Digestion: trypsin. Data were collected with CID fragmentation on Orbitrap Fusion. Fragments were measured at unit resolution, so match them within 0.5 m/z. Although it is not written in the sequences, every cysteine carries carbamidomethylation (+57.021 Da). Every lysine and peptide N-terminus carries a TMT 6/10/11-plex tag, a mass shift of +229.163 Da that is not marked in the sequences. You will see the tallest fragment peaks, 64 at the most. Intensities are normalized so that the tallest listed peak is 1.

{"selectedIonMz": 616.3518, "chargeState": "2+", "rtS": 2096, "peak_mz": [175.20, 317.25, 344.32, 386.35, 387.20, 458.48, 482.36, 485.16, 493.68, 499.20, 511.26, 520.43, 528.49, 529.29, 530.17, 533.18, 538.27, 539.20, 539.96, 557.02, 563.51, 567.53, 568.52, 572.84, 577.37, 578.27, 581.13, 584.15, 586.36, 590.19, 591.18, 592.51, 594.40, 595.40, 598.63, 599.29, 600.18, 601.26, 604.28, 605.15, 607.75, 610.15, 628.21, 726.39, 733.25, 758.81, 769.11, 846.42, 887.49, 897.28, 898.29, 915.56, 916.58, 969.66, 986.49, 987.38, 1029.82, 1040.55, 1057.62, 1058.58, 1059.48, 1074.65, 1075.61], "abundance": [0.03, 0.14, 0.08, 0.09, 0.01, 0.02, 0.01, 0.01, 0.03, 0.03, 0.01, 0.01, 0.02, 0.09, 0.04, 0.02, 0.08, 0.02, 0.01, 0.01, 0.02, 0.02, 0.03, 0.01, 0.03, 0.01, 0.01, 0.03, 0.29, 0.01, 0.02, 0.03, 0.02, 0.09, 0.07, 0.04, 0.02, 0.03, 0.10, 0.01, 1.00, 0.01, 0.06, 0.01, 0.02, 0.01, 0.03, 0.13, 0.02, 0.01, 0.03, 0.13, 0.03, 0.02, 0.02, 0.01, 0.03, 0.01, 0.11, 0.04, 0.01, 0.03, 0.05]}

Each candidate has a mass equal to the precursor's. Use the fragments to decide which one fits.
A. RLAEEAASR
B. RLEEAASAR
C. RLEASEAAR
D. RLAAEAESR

Which one? C, RLEASEAAR.

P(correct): 99%
What each peak is:
607.75 parent-H2O++
586.36 y(6)-H2O
317.25 y(3)
915.56 b(6)
846.42 y(8)
1057.62 b(8)
604.28 y(6)
529.29 b(8)++
386.35 b(1)
1058.58 b(8) 13C
175.20 y(1)
916.58 b(6) 13C
986.49 b(7)
733.25 y(7)
605.15 y(6) 13C
987.38 b(7) 13C
387.20 b(1) 13C